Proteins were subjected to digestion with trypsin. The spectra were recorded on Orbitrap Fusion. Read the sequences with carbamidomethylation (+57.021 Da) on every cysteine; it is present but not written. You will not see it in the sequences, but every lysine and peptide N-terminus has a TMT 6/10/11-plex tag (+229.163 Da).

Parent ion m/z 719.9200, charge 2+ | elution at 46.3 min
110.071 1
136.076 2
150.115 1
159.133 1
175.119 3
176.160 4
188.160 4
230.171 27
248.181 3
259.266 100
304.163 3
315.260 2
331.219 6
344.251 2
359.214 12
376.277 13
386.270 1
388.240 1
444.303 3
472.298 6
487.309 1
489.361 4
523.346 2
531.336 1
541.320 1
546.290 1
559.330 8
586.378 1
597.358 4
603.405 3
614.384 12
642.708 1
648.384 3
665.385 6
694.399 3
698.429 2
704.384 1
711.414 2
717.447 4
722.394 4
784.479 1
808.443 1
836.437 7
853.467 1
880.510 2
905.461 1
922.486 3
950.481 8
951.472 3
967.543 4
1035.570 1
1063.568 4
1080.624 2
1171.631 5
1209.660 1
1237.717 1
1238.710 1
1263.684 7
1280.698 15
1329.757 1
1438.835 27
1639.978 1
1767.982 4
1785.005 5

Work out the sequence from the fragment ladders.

The precursor is at m/z 719.9200, its charge is 2+, and its neutral mass is 1437.825 Da.

y series (read from the C-terminus; start 19.018, water plus a proton):
y1 376.277: +357.259 = K(+229.16)
y2 489.361: +113.084 = L/I
y3 603.405: +114.044 = N
y4 717.447: +114.042 = N
y5 880.510: +163.063 = Y
y6 967.543: +87.033 = S
y7 1080.624: +113.081 = L/I
From the last y ion to the whole peptide (MH+): 358.21 = E with the terminal +229.16

b ladder (N-terminus first), start = proton (1.007):
b1 359.214: +358.207 = E with the terminal +229.16
b2 472.298: +113.084 = L/I
b3 559.330: +87.032 = S
b4 722.394: +163.064 = Y
b5 836.437: +114.043 = N
b6 950.481: +114.044 = N
b7 1063.568: +113.087 = L/I
Between the last b ion and the whole peptide (MH+ - H2O): 357.25 = K(+229.16)

The peptide assignment is ELSYNNIK, for which the calculated mass is 1437.823 Da. Caveat: nothing in these steps tells L from I.

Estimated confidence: 99%
Identified fragments: 1438.835: prec; 230.171: tag ion; 376.277: y1; 359.214: b1; 950.481: b6; 559.330: b3; 836.437: b5; 472.298: b2; 331.219: a1; 489.361: y2; 967.543: y6; 717.447: y4; 1063.568: b7; 722.394: b4; 694.399: a4; 603.405: y3; 922.486: a6; 444.303: a2; 711.414: prec-NH3++; 1080.624: y7; 880.510: y5; 136.076: Y immonium; 531.336: a3; 541.320: b3-H2O; 1035.570: a7; 808.443: a5; 704.384: b4-H2O; 586.378: y3-NH3